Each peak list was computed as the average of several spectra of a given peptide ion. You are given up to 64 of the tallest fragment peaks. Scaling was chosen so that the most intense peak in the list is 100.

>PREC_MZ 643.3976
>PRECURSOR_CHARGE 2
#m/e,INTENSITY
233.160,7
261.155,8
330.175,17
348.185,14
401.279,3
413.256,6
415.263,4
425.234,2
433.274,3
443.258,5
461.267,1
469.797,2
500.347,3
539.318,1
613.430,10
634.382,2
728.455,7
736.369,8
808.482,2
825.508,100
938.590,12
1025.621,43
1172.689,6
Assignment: IFSLPDLVLIR
Confidence in the match: firm, 99%
Modified residues: none
Molecular formula: C62H104N14O15
Bond coverage: 8 of 10
Residues whose order the peaks leave open: L9-R11
Identified fragments: 401.279 -> y3 | 500.347 -> y4 | 613.430 -> y5 | 728.455 -> y6 | 825.508 -> y7 | 413.256 -> y7++ | 938.590 -> y8 | 469.797 -> y8++ | 1025.621 -> y9 | 1172.689 -> y10 | 261.155 -> b2 | 348.185 -> b3 | 461.267 -> b4 | 808.482 -> y7-NH3 | 330.175 -> b3-H2O | 443.258 -> b4-H2O | 233.160 -> a2 | 433.274 -> a4 | 634.382 -> parent-H2O++ | 425.234 -> PDLV internal

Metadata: Species of origin: Zea mays. Spectra were acquired by CID fragmentation.